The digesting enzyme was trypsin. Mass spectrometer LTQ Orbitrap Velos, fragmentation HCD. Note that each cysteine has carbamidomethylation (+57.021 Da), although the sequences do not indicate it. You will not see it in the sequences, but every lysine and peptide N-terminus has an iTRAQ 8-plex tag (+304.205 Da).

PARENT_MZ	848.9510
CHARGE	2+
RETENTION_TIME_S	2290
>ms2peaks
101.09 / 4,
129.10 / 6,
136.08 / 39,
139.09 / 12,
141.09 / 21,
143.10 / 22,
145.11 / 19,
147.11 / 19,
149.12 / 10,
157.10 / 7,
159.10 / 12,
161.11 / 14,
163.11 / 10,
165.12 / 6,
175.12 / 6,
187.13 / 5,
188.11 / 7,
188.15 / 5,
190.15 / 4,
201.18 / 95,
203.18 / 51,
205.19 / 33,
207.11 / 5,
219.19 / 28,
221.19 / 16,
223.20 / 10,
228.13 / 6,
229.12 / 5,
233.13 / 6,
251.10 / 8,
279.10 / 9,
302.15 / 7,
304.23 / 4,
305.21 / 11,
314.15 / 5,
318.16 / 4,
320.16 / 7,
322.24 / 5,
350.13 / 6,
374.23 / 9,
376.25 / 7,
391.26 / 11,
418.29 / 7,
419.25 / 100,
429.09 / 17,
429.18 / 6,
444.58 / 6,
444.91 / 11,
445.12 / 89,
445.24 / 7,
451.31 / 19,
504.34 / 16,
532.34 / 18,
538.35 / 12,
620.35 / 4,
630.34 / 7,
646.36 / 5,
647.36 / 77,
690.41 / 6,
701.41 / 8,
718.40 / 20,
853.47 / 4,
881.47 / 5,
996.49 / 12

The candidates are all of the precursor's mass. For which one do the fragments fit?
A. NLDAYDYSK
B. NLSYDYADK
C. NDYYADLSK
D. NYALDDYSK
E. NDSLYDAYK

A fits best.

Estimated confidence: very strong
Peak assignments: 136.08 immonium Y | 305.21 cleaved tag | 350.13 int(DAY) | 391.26 a1 | 419.25 b1 | 451.31 y1 | 504.34 a2 | 532.34 b2 | 538.35 y2 | 630.34 b3-NH3 | 647.36 b3 | 690.41 a4 | 701.41 y3 | 718.40 b4 | 853.47 a5 | 881.47 b5 | 996.49 b6